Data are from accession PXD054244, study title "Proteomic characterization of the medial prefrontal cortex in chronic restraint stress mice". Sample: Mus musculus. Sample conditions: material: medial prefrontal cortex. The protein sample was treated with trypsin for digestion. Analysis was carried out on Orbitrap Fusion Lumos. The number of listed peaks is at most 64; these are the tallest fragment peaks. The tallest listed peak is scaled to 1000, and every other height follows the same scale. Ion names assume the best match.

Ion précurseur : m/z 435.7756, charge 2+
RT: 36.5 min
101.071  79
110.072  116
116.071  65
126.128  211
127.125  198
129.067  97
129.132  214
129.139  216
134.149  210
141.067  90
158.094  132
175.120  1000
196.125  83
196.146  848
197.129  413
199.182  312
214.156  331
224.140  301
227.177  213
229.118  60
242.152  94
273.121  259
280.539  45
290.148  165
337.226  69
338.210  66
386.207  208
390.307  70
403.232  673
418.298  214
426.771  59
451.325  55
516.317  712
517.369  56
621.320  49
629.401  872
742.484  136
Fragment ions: {"175.120": "y1 +R", "290.148": "y2 +D", "403.232": "y3 +L", "516.317": "y4 +I", "629.401": "y5 +L", "742.484": "y6 +L", "242.152": "b2 +QL", "158.094": "y1-NH3", "273.121": "y2-NH3", "386.207": "y3-NH3", "224.140": "b2-H2O", "337.226": "b3-H2O", "338.210": "b3-NH3", "101.071": "a1", "214.156": "a2", "426.771": "precursor-H2O++", "199.182": "int LL-CO", "227.177": "int LL", "229.118": "int LD"}
Top hit: QLLILDR, probability 60% / QLLIIDR, probability 40%
Mass alone cannot separate the I and L versions.
Precursor neutral mass: 869.537 Da